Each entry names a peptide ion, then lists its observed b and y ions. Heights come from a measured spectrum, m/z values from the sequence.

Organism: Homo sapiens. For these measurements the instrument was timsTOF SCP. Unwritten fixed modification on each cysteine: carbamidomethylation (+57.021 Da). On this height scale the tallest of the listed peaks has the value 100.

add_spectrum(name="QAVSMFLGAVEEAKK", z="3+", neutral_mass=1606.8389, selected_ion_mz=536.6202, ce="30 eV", peakList=[
    (346.245,21,"y3"),
    (386.203,48,"b4"),
    (416.232,78,"y8^2"),
    (472.774,73,"y9^2"),
    (475.287,46,"y4"),
    (517.244,48,"b5"),
    (546.308,10,"y10^2"),
    (604.330,45,"y5"),
    (611.829,68,"y11^2"),
    (655.345,89,"y12^2"),
    (664.312,43,"b6"),
    (703.398,35,"y6"),
    (704.879,42,"y13^2"),
    (774.436,73,"y7"),
    (777.396,28,"b7"),
    (831.457,100,"y8"),
    (834.418,32,"b8"),
    (944.541,25,"y9"),
    (1091.609,36,"y10")
])

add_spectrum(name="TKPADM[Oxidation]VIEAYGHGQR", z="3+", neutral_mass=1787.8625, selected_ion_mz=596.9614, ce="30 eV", peakList=[
    (359.175,53,"y6^2"),
    (360.199,64,"y3"),
    (394.694,74,"y7^2"),
    (497.258,48,"y4"),
    (513.267,61,"b5"),
    (515.757,88,"y9^2"),
    (554.279,45,"y5"),
    (638.809,39,"y11^2"),
    (660.302,61,"b6"),
    (696.322,20,"y12^2"),
    (715.343,43,"b13^2"),
    (717.343,55,"y6"),
    (731.841,43,"y13^2"),
    (759.371,45,"b7"),
    (780.367,100,"y14^2"),
    (788.380,51,"y7"),
    (844.415,56,"y15^2"),
    (917.422,65,"y8"),
    (1030.506,24,"y9"),
    (1072.534,57,"b10"),
    (1129.575,23,"y10")
])

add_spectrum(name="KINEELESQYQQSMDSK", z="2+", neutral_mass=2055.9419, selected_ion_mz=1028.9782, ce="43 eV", peakList=[
    (349.172,41,"y3"),
    (480.212,53,"y4"),
    (567.244,49,"y5"),
    (695.303,100,"y6"),
    (727.398,36,"b6"),
    (823.361,87,"y7"),
    (1071.532,45,"b9"),
    (1234.595,37,"b10"),
    (1362.654,21,"b11"),
    (1577.744,32,"b13")
])

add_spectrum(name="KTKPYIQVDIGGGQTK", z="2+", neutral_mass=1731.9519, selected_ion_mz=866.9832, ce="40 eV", peakList=[
    (248.160,100,"y2"),
    (455.298,68,"b4"),
    (547.283,25,"y6"),
    (660.367,88,"y7"),
    (731.445,86,"b6"),
    (775.394,73,"y8")
])

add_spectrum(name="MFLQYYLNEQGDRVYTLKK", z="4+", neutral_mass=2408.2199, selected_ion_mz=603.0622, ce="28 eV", peakList=[
    (279.116,100,"b2"),
    (392.200,88,"b3"),
    (520.259,60,"b4"),
    (604.343,96,"y10^2"),
    (668.865,92,"y11^2"),
    (683.322,19,"b5"),
    (725.886,48,"y12^2"),
    (846.385,69,"b6")
])

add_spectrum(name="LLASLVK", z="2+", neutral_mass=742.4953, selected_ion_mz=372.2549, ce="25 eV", peakList=[
    (246.181,43,"y2"),
    (298.213,37,"b3"),
    (359.265,26,"y3"),
    (385.245,22,"b4"),
    (446.297,24,"y4"),
    (517.334,100,"y5"),
    (630.419,23,"y6")
])

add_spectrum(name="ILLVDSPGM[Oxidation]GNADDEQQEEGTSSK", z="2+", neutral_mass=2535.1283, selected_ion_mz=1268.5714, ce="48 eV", peakList=[
    (340.259,100,"b3"),
    (479.246,54,"y5"),
    (554.355,46,"b5"),
    (608.289,41,"y6"),
    (641.387,65,"b6"),
    (738.440,44,"b7"),
    (865.390,36,"y8"),
    (942.496,57,"b9")
])

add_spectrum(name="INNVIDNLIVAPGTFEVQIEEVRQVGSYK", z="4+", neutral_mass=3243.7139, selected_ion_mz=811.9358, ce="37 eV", peakList=[
    (441.246,100,"b4"),
    (554.330,90,"b5"),
    (669.357,90,"b6"),
    (783.400,54,"b7"),
    (832.436,94,"y14^2"),
    (837.458,26,"y7"),
    (896.484,76,"b8"),
    (1009.568,87,"b9"),
    (1033.531,94,"y18^2"),
    (1179.673,74,"b11")
])

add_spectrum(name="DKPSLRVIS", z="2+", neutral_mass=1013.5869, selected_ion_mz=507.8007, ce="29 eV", peakList=[
    (341.182,29,"b3"),
    (474.303,17,"y4"),
    (587.388,27,"y5"),
    (674.420,42,"y6"),
    (771.472,100,"y7")
])

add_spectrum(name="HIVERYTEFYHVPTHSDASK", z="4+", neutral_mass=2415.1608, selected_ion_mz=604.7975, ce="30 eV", peakList=[
    (350.219,23,"b3"),
    (421.704,57,"y8^2"),
    (539.767,34,"y10^2"),
    (588.296,100,"b9^2"),
    (644.300,65,"y6"),
    (669.828,82,"b10^2"),
    (694.833,80,"y12^2"),
    (738.357,60,"b11^2"),
    (745.348,44,"y7"),
    (842.400,51,"y8"),
    (1056.500,50,"b17^2")
])

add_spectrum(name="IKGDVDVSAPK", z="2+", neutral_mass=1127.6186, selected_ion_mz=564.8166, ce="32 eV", peakList=[
    (244.166,19,"y2"),
    (299.208,41,"b3"),
    (315.203,3,"y3"),
    (402.235,23,"y4"),
    (501.303,25,"y5"),
    (727.398,8,"b7"),
    (830.425,22,"y8"),
    (887.447,100,"y9"),
    (1015.542,31,"y10")
])

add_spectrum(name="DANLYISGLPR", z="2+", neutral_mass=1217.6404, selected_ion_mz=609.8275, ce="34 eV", peakList=[
    (272.172,11,"y2"),
    (301.114,33,"b3"),
    (385.256,24,"y3"),
    (414.198,32,"b4"),
    (442.277,14,"y4"),
    (529.309,29,"y5"),
    (577.262,21,"b5"),
    (642.393,76,"y6"),
    (690.346,11,"b6"),
    (777.378,5,"b7"),
    (805.457,100,"y7"),
    (918.541,12,"y8"),
    (1032.584,10,"y9")
])

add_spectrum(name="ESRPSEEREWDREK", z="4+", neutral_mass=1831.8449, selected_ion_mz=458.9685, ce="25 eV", peakList=[
    (276.155,26,"y2"),
    (367.185,49,"y5^2"),
    (432.257,41,"y3"),
    (470.236,29,"b4"),
    (547.283,44,"y4"),
    (557.268,22,"b5"),
    (574.278,40,"y8^2"),
    (638.799,42,"y9^2"),
    (682.315,100,"y10^2"),
    (686.310,52,"b6"),
    (701.305,18,"b11^2"),
    (862.405,31,"y6"),
    (1401.603,3,"b11")
])

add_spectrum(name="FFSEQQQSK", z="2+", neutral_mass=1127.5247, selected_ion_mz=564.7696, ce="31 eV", peakList=[
    (295.144,70,"b2"),
    (362.203,100,"y3"),
    (382.176,92,"b3"),
    (490.262,50,"y4"),
    (618.321,88,"y5"),
    (747.363,74,"y6"),
    (834.395,70,"y7"),
    (981.464,88,"y8")
])